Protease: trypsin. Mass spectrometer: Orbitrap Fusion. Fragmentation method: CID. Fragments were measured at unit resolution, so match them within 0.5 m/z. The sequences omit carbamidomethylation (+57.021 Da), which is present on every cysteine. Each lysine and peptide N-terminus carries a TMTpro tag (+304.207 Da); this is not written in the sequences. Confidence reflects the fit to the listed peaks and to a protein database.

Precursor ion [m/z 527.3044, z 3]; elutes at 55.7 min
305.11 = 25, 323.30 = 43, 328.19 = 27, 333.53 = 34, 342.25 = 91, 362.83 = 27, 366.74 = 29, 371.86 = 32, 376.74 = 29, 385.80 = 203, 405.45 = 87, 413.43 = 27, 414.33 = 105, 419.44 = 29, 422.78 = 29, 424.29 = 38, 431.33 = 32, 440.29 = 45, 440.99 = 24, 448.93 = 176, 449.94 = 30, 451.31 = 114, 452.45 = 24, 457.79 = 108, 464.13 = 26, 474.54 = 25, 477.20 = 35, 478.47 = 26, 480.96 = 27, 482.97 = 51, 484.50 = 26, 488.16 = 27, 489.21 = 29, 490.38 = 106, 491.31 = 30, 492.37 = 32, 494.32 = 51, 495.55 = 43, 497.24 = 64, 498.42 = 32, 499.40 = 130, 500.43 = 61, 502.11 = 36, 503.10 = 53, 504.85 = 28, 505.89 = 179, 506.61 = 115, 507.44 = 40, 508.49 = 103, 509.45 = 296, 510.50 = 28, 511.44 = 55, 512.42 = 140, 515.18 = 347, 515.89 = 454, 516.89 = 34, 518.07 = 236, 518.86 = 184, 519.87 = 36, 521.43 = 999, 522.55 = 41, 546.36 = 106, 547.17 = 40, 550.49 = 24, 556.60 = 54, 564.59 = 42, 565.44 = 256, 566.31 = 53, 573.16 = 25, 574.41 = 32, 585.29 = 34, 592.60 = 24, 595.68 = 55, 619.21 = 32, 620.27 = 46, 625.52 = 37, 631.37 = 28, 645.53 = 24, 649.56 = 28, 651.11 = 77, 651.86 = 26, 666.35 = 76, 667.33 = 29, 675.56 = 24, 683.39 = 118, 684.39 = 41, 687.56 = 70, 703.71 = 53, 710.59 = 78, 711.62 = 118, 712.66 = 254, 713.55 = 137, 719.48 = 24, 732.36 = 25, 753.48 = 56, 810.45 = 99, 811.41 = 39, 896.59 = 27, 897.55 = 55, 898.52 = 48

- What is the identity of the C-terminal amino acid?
  Lysine (K)

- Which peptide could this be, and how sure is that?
  LQHSGSTNK, almost certain

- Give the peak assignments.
  451.31 y1 | 753.48 y4 | 810.45 y5 | 518.07 y7^2 | 546.36 b2 | 683.39 b3 | 342.25 b3^2 | 385.80 b4^2 | 414.33 b5^2 | 457.79 b6^2 | 508.49 b7^2 | 499.40 b7-H2O^2 | 405.45 b5-H2O^2 or y5^2 | 565.44 y2 or b8^2 | 521.43 p-H2O^3 | 452.45 y1+i | 547.17 b2+i | 684.39 b3+i | 811.41 y5+i